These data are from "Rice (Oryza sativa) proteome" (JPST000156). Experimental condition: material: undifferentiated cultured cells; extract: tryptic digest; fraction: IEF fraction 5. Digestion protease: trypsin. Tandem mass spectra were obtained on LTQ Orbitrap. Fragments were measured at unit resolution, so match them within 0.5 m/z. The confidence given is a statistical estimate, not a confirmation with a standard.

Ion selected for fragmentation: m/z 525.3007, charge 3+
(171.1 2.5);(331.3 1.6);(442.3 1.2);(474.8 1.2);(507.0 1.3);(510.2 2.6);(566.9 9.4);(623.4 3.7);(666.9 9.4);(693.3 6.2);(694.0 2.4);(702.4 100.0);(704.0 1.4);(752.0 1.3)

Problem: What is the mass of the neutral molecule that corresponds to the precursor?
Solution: The value is 1572.880 Da, the product of (m/z − 1.00728) and 3.

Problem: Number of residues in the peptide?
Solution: Number of residues: 15.

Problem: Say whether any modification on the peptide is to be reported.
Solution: The answer is no.

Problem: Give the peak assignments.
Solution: 510.2 is y9++, 566.9 is y10++, 623.4 is y11++, 666.9 is y12++, 702.4 is y13++, 171.1 is b2, 442.3 is b5, 693.3 is y13-H2O++

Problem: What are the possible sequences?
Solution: AVASLLAATDPFNRK (confidence 0.99)

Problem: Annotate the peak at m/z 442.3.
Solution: At m/z 442.3 the ion is b5, which denotes the first 5 residues (AVASL), charge 1+.